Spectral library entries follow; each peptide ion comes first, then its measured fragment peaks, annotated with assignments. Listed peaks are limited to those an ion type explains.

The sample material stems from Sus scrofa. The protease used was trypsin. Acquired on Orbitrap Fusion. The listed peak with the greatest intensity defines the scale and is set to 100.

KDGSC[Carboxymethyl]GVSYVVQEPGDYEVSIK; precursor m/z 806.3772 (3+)
228.134   7.2 "int. VQ", 258.108   7.6 "int. QE", 347.228   4.8 "y3", 357.176   5.3 "int. VQE", 446.299   4.8 "y4", 469.189   3.6 "b9-H2O(2+)", 504.257   35.3 "y9(2+)", 527.728   3.9 "b10(2+)", 623.800   4.2 "y11-H2O(2+)", 661.284   3.9 "int. PGDYEV"
696.815   4.2 "b13-H2O(2+)", 705.287   7.0 "b7", 738.401   8.7 "y6", 792.319   5.9 "b8", 910.449   10.7 "y8", 955.384   25.2 "b9", 1007.504   100.0 "y9", 1036.445   3.7 "b10-H2O", 1054.451   43.3 "b10", 1118.530   6.7 "y10-H2O"
1136.546   19.5 "y10", 1153.518   23.3 "b11", 1247.576   13.6 "y11-NH3", 1264.596   9.7 "y11", 1281.580   4.5 "b12", 1282.578   4.9 "b12 M+1", 1363.672   4.7 "y12", 1410.613   8.6 "b13"
Certainty: 0.99

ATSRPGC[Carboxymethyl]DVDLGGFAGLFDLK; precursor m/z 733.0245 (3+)
260.197   17.2 "y2", 375.226   13.9 "y3", 522.294   18.2 "y4", 530.721   20.5 "b10(2+)", 587.268   13.7 "b11(2+)", 644.286   13.8 "b13(2+)", 692.399   62.9 "y6", 763.435   65.6 "y7", 846.341   28.8 "b8", 910.511   16.3 "y8"
945.416   28.5 "b9", 967.521   50.1 "y9", 1024.546   100.0 "y10", 1060.438   99.6 "b10", 1137.630   15.3 "y11", 1138.636   17.4 "y11 M+1", 1252.653   12.0 "y12", 1287.559   28.8 "b13"
Certainty: 0.99